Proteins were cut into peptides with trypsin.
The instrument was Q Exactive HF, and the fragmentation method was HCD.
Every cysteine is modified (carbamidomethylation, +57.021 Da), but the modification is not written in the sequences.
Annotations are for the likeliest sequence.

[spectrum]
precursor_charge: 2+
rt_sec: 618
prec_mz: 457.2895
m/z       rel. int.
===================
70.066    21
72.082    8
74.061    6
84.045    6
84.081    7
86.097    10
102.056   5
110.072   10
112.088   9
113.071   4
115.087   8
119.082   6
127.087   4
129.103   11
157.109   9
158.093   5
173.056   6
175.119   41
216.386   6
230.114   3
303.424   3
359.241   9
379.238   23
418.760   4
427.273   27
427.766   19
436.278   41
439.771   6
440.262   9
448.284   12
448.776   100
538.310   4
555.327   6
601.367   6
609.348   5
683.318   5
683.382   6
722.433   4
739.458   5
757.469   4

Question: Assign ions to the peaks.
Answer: 175.12 y1, 359.24 y3, 601.37 y5, 757.47 y6, 379.24 y6++, 739.46 b6, 157.11 y1-H2O, 158.09 y1-NH3, 538.31 b4-NH3, 609.35 b5-NH3, 722.43 b6-NH3, 448.28 parent-H2O++, 448.78 parent-NH3++, 84.05 imm E-H2O, 86.10 imm L/I, 102.06 imm E, 112.09 imm R-NH3

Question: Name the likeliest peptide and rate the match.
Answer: RRLEAIR - probable